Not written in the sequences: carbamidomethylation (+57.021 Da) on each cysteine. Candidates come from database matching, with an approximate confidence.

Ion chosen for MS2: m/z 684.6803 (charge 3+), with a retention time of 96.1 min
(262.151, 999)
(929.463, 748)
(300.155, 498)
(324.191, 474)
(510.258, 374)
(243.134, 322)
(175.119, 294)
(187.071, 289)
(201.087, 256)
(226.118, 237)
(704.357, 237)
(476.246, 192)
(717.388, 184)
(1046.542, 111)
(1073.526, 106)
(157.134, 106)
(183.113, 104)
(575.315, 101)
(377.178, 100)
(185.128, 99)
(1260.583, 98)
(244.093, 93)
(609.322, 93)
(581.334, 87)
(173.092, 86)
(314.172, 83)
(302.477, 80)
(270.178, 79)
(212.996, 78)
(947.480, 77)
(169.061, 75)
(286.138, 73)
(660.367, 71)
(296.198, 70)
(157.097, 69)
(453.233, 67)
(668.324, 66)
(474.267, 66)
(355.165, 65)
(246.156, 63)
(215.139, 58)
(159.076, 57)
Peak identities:
175.119: y1
262.151: y2
377.178: y3
476.246: y4
575.315: y5
704.357: y6
929.463: y8
1073.526: y10
324.191: b3
453.233: b4
510.258: b5
609.322: b6
183.113: a2
296.198: a3
157.097: GV internal
157.134: IA-CO internal
159.076: EG-CO internal
169.061: EG-H2O internal
185.128: IA internal
187.071: EG internal
215.139: LE-CO internal
226.118: PQ internal
243.134: LE internal
244.093: GEG internal
286.138: EGV internal
300.155: LEG internal
314.172: VVD internal
668.324: PQEVVD internal
Best match: (-17.03)-QVLEGVIAGEGSPQEVVDSR
Assignment confidence: confident
Calculated mass: 2051.0171 Da; Share of listed intensity explained: 81%; Bond coverage: 12 of 19; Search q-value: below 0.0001; Neutral mass: 2051.019 Da; Residues whose order the peaks leave open: Q1-L3, I7-E10, G11-S12, P13-Q14

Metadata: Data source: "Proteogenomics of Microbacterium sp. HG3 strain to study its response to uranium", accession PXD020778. The origin of the sample is Microbacterium sp. Experimental condition: strain: HG3. Proteolysis was carried out with trypsin. Instrument: Q Exactive HF.